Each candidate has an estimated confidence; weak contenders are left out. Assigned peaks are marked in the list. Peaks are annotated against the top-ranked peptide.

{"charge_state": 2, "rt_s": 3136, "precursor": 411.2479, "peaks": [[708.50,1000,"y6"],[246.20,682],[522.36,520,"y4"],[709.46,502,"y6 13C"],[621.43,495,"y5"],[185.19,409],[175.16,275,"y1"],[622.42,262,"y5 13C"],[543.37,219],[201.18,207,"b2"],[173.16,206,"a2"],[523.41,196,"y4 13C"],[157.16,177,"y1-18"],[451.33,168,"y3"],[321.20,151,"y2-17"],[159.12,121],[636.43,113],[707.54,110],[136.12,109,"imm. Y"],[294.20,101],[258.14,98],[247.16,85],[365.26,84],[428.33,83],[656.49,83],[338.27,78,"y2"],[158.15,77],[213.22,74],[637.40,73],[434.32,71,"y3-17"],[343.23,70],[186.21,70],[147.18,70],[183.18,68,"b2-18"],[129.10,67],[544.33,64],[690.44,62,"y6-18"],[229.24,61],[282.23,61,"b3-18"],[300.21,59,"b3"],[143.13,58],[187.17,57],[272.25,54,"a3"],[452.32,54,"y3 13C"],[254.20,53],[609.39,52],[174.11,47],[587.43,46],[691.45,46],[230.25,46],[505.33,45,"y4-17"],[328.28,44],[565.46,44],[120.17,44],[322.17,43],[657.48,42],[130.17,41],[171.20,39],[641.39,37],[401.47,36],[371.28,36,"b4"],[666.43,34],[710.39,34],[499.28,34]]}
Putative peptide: ISVALYR
Assignment confidence: 99%
PTMs: none
Elemental formula: C38H64N10O10
Theoretical neutral mass: 820.4807 Da

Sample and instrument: The digest was prepared with trypsin. Acquisition details: instrument Orbitrap Fusion, fragmentation HCD. Fragment tolerance: 0.5 m/z.